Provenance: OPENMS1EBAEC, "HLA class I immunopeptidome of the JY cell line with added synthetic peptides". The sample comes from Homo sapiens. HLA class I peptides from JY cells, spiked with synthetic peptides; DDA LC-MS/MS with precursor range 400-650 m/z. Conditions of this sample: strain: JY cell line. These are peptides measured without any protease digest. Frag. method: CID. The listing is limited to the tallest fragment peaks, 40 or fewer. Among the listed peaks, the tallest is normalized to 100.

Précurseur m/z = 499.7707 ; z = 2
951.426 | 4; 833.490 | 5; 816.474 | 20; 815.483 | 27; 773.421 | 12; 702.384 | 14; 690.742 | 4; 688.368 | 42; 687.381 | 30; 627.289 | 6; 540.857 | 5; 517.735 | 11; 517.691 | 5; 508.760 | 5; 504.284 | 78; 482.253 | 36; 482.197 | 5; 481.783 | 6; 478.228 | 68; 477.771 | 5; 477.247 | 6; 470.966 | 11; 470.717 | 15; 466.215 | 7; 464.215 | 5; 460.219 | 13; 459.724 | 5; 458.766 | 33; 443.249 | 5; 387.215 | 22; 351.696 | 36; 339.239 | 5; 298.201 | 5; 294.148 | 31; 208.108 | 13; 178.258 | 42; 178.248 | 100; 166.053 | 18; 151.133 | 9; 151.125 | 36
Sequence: QPAPTPLKM[Oxidation] (firm, 99%)
Mods: oxidation on M9; Precursor mass error: +0.2 ppm; Bond coverage: 5 of 8; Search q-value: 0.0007; Source protein: Sterol regulatory element-binding protein 1 (SREBF1, P36956); Species: Homo sapiens; Precursor neutral mass: 997.527 Da; Order not shown by the fragments: Q1-P2, P4-T5, P6-L7
Ion assignments:
951.426 | 4 (?); 833.490 | 5 (b8); 816.474 | 20 (?); 815.483 | 27 (b8-H2O); 773.421 | 12 (y7); 702.384 | 14 (y6); 690.742 | 4 (?); 688.368 | 42 (b7-NH3); 687.381 | 30 (b7-H2O); 627.289 | 6 (?); 540.857 | 5 (?); 517.735 | 11 (?); 517.691 | 5 (?); 508.760 | 5 (?); 504.284 | 78 (y4); 482.253 | 36 (?); 482.197 | 5 (?); 481.783 | 6 (?); 478.228 | 68 (b5-NH3); 477.771 | 5 (?); 477.247 | 6 (b5-H2O); 470.966 | 11 (?); 470.717 | 15 (?); 466.215 | 7 (?); 464.215 | 5 (?); 460.219 | 13 (?); 459.724 | 5 (?); 458.766 | 33 (?); 443.249 | 5 (?); 387.215 | 22 (y7++); 351.696 | 36 (y6++); 339.239 | 5 (internal-PLK); 298.201 | 5 (?); 294.148 | 31 (y2); 208.108 | 13 (b2-H2O); 178.258 | 42 (?); 178.248 | 100 (?); 166.053 | 18 (y1); 151.133 | 9 (?); 151.125 | 36 (?)